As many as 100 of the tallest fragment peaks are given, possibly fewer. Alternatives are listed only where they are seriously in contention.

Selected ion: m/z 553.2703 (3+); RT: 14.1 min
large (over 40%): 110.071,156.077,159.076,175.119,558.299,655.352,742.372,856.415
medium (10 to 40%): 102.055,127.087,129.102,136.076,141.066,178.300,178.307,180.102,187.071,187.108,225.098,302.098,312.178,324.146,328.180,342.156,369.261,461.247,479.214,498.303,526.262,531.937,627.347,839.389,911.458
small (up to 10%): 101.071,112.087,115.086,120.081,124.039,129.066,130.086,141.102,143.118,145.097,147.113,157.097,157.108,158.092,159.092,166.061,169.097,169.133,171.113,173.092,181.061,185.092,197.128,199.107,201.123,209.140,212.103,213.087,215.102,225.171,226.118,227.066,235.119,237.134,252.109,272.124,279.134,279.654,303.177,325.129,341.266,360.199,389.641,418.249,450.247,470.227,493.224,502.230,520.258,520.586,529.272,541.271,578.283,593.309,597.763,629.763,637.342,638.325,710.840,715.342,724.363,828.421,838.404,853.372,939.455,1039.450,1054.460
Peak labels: 101.071 [Imm-Q] | 102.055 [Imm-E] | 112.087 [Imm-R-NH3] | 127.087 [b2-NH3(2+)] | 157.108 [y1-H2O] | 158.092 [y1-NH3] | 175.119 [y1] | 279.654 [y5(2+)] | 303.177 [y2] | 328.180 [y6(2+)] | 341.266 [a3] | 360.199 [y3] | 369.261 [b3] | 461.247 [y4] | 493.224 [b8-H2O(2+)] | 498.303 [b4] | 502.230 [b8(2+)] | 531.937 [parent-CH4SO(3+)] | 541.271 [y5-NH3] | 558.299 [y5] | 627.347 [b5] | 637.342 [y6-H2O] | 638.325 [y6-NH3] | 655.352 [y6] | 724.363 [b6-H2O] | 742.372 [b6] | 828.421 [a7] | 838.404 [b7-H2O] | 839.389 [b7-NH3] | 856.415 [b7] | 939.455 [b8-CH4SO]
Candidate peptides:
#1 RIVEEDNM(ox)PPTGQR - near certain, 99%
Calculated mass: 1656.7890 Da | Share of listed intensity explained: 42% | Backbone bonds with an ion: 11 of 13 | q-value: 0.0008 | Protein match: RNA helicase (O3P69_019169, A0AAW0SWR5) | Position in protein: 423-436 | Order not shown by the fragments: R1-V3

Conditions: The sample originates from Scylla paramamosain. Digestion: trypsin. Instrument: Orbitrap Fusion Lumos, HCD.